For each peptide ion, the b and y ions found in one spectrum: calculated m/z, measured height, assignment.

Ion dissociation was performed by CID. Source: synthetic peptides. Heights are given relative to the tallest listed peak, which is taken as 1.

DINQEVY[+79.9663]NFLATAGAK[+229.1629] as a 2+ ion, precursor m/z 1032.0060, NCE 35
1834.894, int 0.08 y14
1720.851, int 0.03 y13
1687.736, int 0.17 b15
1616.699, int 0.07 b14
1592.792, int 0.26 y12
1559.678, int 0.08 b13
1488.641, int 0.06 b12
1463.750, int 0.16 y11
1387.593, int 0.25 b11
1364.681, int 0.28 y10
1316.556, int 0.26 b10
1203.472, int 0.23 b9
1121.652, int 0.21 y9
1056.403, int 0.17 b8
1007.609, int 0.32 y8
974.493, int 1.00 y15²⁺
942.360, int 0.26 b7
917.951, int 0.22 y14²⁺
860.540, int 0.27 y7
796.900, int 0.13 y12²⁺
747.456, int 0.47 y6
732.378, int 0.11 y11²⁺
699.331, int 0.34 b6
682.844, int 0.08 y10²⁺
676.419, int 0.38 y5
600.262, int 0.30 b5
575.371, int 0.23 y4
561.329, int 0.07 y9²⁺
504.334, int 0.31 y3
471.220, int 0.22 b4
447.313, int 0.16 y2
376.276, int 0.59 y1
343.161, int 0.21 b3

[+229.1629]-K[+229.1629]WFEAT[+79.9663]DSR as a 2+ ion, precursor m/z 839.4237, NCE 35
1503.729, int 0.03 b8
1416.697, int 0.57 b7
1301.670, int 0.58 b6
1120.656, int 0.13 b5
1091.419, int 0.13 y8
1049.618, int 0.66 b4
920.576, int 0.11 b3
905.340, int 0.04 y7
773.507, int 0.26 b2
752.368, int 0.14 b8²⁺
708.852, int 0.05 b7²⁺
651.338, int 0.27 b6²⁺
629.229, int 0.10 y5
587.428, int 0.29 b1
560.831, int 0.05 b5²⁺
558.192, int 0.05 y4
546.213, int 0.02 y8²⁺
525.313, int 0.03 b4²⁺
453.174, int 0.02 y7²⁺
379.639, int 0.01 y6²⁺
377.178, int 0.45 y3
315.118, int 0.01 y5²⁺
262.151, int 1.00 y2

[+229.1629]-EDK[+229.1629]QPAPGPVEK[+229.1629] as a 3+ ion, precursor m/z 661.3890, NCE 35
1127.646, int 0.10 b6
1023.604, int 0.08 y8
959.556, int 0.05 b4
926.551, int 0.03 y7
855.514, int 0.52 y6
831.498, int 0.03 b3
812.477, int 0.06 y11²⁺
803.946, int 0.08 b11²⁺
758.461, int 0.08 y5
754.964, int 0.25 y10²⁺
739.424, int 0.03 b10²⁺
701.440, int 0.11 y4
689.890, int 0.03 b9²⁺
641.364, int 0.18 b8²⁺
612.853, int 0.07 b7²⁺
604.387, int 0.10 y3
576.335, int 0.05 y9²⁺
564.327, int 1.00 b6²⁺
528.808, int 0.11 b5²⁺
512.305, int 0.03 y8²⁺
505.318, int 0.10 y2
480.282, int 0.23 b4²⁺
474.240, int 0.21 b2
463.779, int 0.01 y7²⁺
428.260, int 0.18 y6²⁺
416.252, int 0.05 b3²⁺
379.734, int 0.02 y5²⁺
376.276, int 0.19 y1
359.213, int 0.04 b1
351.223, int 0.06 y4²⁺

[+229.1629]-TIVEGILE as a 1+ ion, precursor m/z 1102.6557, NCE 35
955.603, int 0.75 b7
842.518, int 1.00 b6
729.434, int 0.44 b5
672.413, int 0.32 b4
543.370, int 0.17 b3
444.302, int 0.12 b2
331.218, int 0.03 b1

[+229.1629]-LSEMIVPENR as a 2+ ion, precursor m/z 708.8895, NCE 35
1242.660, int 0.08 b9
1128.617, int 0.38 b8
1074.525, int 0.41 y9
999.575, int 0.01 b7
987.493, int 0.10 y8
902.522, int 1.00 b6
858.450, int 0.30 y7
803.453, int 0.61 b5
727.410, int 0.12 y6
690.369, int 0.33 b4
614.326, int 0.17 y5
559.329, int 0.29 b3
515.257, int 0.39 y4
430.286, int 0.09 b2
343.254, int 0.14 b1
289.162, int 0.34 y2

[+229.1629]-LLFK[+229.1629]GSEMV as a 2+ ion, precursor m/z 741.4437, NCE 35
1233.761, int 0.02 b7
1139.633, int 0.29 y8
1104.718, int 0.02 b6
1026.549, int 0.24 y7
960.665, int 0.02 b4
879.481, int 0.15 y6
682.904, int 0.78 b8²⁺
617.384, int 1.00 b7²⁺
603.407, int 0.32 b3
552.863, int 0.21 b6²⁺
509.347, int 0.09 b5²⁺
480.836, int 0.23 b4²⁺
456.338, int 0.16 b2
343.254, int 0.23 b1

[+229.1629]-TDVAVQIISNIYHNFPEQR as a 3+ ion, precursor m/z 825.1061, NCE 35
1683.927, int 0.01 b13
1630.834, int 0.02 y13
1546.868, int 0.09 b12
1517.750, int 0.07 y12
1404.666, int 0.17 y11
1383.804, int 0.14 b11
1317.633, int 0.14 y10
1270.720, int 0.12 b10
1203.591, int 0.10 y9
1156.677, int 0.17 b9
1150.100, int 0.28 b18²⁺
1090.506, int 0.87 y8
1086.070, int 0.51 b17²⁺
1072.050, int 0.13 y18²⁺
1069.646, int 0.21 b8
1021.549, int 0.12 b16²⁺
1014.537, int 0.16 y17²⁺
973.023, int 0.88 b15²⁺
965.003, int 0.21 y16²⁺
956.561, int 0.42 b7
929.484, int 0.11 y15²⁺
927.443, int 0.77 y7
899.488, int 0.86 b14²⁺
879.950, int 0.09 y14²⁺
843.477, int 1.00 b6
842.467, int 0.21 b13²⁺
790.384, int 0.98 y6
759.378, int 0.37 y12²⁺
715.419, int 0.49 b5
702.836, int 0.22 y11²⁺
676.341, int 0.45 y5
659.320, int 0.21 y10²⁺
616.350, int 0.62 b4
602.299, int 0.15 y9²⁺
545.313, int 0.32 b3
529.273, int 0.64 y4
464.225, int 0.25 y7²⁺
446.245, int 0.23 b2
432.220, int 0.03 y3
338.674, int 0.02 y5²⁺
331.218, int 0.05 b1
303.178, int 0.24 y2

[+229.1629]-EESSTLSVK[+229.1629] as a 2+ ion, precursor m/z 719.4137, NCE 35
1079.615, int 0.51 y8
1062.552, int 0.24 b8
963.483, int 0.51 b7
950.572, int 0.83 y7
876.451, int 0.56 b6
863.540, int 0.39 y6
776.508, int 0.34 y5
763.367, int 0.49 b5
675.460, int 0.48 y4
662.319, int 0.33 b4
575.287, int 0.32 b3
562.376, int 0.97 y3
488.255, int 0.73 b2
475.344, int 0.39 y2
376.276, int 1.00 y1
359.213, int 0.53 b1

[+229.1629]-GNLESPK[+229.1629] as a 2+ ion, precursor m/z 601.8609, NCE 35
916.530, int 0.14 y6
827.446, int 0.05 b6
802.487, int 0.23 y5
730.393, int 0.52 b5
689.403, int 0.35 y4
643.361, int 1.00 b4
560.361, int 0.90 y3
514.319, int 0.43 b3
473.328, int 0.90 y2
401.747, int 0.11 y5²⁺
401.235, int 0.34 b2
376.276, int 0.89 y1
345.205, int 0.03 y4²⁺
287.192, int 0.12 b1

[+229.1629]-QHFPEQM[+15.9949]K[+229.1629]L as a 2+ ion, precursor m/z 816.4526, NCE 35
1274.677, int 0.29 y8
1137.618, int 0.29 y7
990.549, int 1.00 y6
868.451, int 0.14 b5
750.905, int 0.29 b8²⁺
642.356, int 1.00 b3
495.288, int 0.43 b2
358.229, int 0.29 b1

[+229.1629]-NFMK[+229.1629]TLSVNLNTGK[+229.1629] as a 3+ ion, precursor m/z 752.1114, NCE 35
1280.744, int 0.03 b7
1275.747, int 0.06 y10
1193.712, int 0.03 b6
1174.699, int 0.03 y9
1080.628, int 0.03 b5
1061.615, int 0.26 y8
979.580, int 0.03 b4
974.583, int 0.15 y7
956.061, int 0.09 y13²⁺
940.029, int 0.03 b13²⁺
911.518, int 0.21 b12²⁺
882.526, int 0.12 y12²⁺
875.515, int 0.41 y6
860.995, int 0.50 b11²⁺
817.006, int 0.12 y11²⁺
803.973, int 0.68 b10²⁺
761.472, int 0.21 y5
690.410, int 0.53 b8²⁺
648.388, int 0.62 y4
640.875, int 1.00 b7²⁺
622.322, int 0.09 b3
597.359, int 0.71 b6²⁺
540.817, int 0.32 b5²⁺
534.345, int 0.32 y3
491.282, int 0.12 b2
490.294, int 0.18 b4²⁺
433.297, int 0.26 y2
376.276, int 0.21 y1
344.213, int 0.09 b1

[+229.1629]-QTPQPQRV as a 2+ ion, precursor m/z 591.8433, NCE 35
909.499, int 0.14 b6
825.458, int 0.46 y7
781.441, int 0.06 b5
724.410, int 0.73 y6
684.388, int 1.00 b4
627.357, int 0.02 y5
556.329, int 0.05 b3
533.304, int 0.86 b7²⁺
499.299, int 0.30 y4
459.276, int 0.57 b2
413.233, int 0.01 y7²⁺
402.246, int 0.01 y3
358.229, int 0.44 b1
274.187, int 0.03 y2

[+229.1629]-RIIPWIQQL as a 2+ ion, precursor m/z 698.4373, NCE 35
1264.773, int 0.01 b8
1136.714, int 0.44 b7
1010.603, int 0.02 y8
1008.656, int 0.51 b6
897.519, int 0.04 y7
895.572, int 0.26 b5
784.435, int 0.56 y6
709.492, int 0.02 b4
687.382, int 0.01 y5
632.890, int 0.94 b8²⁺
612.439, int 1.00 b3
568.861, int 0.97 b7²⁺
504.831, int 0.23 b6²⁺
501.303, int 0.04 y4
499.355, int 0.14 b2
448.289, int 0.14 b5²⁺
388.219, int 0.04 y3
386.271, int 0.10 b1
355.250, int 0.03 b4²⁺
260.160, int 0.05 y2

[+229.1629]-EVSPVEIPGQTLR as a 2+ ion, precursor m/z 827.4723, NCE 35
1479.826, int 0.07 b12
1366.742, int 0.03 b11
1295.732, int 0.39 y12
1265.694, int 0.06 b10
1196.663, int 0.72 y11
1137.635, int 0.03 b9
1109.631, int 1.00 y10
1012.579, int 0.06 y9
983.561, int 0.73 b7
913.510, int 0.17 y8
870.477, int 0.93 b6
784.468, int 0.73 y7
741.434, int 0.19 b5
671.383, int 0.69 y6
642.366, int 0.03 b4
574.331, int 0.04 y5
545.313, int 0.62 b3
517.309, int 0.10 y4
458.281, int 0.50 b2
457.259, int 0.02 y8²⁺
389.251, int 0.02 y3
359.213, int 0.61 b1
288.203, int 0.02 y2